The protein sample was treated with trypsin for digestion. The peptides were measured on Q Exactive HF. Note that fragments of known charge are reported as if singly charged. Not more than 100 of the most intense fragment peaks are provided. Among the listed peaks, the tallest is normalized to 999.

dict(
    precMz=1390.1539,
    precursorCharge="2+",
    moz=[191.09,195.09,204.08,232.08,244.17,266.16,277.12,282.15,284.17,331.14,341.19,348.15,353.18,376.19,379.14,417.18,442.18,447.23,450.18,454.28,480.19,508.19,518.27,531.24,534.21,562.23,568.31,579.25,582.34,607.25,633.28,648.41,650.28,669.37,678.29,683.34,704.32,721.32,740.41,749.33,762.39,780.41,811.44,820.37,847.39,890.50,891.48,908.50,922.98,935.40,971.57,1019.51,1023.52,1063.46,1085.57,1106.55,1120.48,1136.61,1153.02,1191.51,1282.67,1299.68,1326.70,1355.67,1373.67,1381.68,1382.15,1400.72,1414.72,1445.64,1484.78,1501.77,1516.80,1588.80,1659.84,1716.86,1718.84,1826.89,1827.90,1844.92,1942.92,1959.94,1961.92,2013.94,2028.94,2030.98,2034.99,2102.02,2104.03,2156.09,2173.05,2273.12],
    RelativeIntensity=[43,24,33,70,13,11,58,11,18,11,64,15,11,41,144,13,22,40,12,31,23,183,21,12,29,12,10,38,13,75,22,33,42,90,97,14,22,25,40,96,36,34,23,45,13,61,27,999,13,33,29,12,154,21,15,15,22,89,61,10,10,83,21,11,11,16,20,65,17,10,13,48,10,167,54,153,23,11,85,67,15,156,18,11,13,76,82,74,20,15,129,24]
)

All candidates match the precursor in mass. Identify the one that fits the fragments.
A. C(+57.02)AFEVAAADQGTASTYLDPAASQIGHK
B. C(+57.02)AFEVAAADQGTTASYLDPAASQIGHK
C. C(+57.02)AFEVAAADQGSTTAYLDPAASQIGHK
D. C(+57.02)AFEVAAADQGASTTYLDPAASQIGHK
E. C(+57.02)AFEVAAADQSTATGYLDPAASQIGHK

Option D: C(+57.02)AFEVAAADQGASTTYLDPAASQIGHK.

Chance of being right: 0.99
Fragment matches: {"195.09": "GH internal", "204.08": "a2", "232.08": "b2", "266.16": "y2-H2O", "277.12": "FE internal", "284.17": "y2", "341.19": "y3", "348.15": "AFE internal", "376.19": "FEV internal", "379.14": "b3", "447.23": "AFEV internal", "454.28": "y4", "480.19": "a4", "508.19": "b4", "568.31": "PAASQI internal", "582.34": "y5", "607.25": "b5", "669.37": "y6", "678.29": "b6", "740.41": "y7", "749.33": "b7", "811.44": "y8", "820.37": "b8", "908.50": "y9", "935.40": "b9", "1023.52": "y10", "1063.46": "b10", "1120.48": "b11", "1136.61": "y11", "1191.51": "b12", "1299.68": "y12", "1400.72": "y13", "1501.77": "y14", "1588.80": "y15", "1659.84": "y16", "1716.86": "y17", "1826.89": "y18-H2O", "1827.90": "y18-NH3", "1844.92": "y18", "1942.92": "y19-NH3", "1959.94": "y19", "2013.94": "y20-NH3", "2030.98": "y20", "2102.02": "y21", "2173.05": "y22"}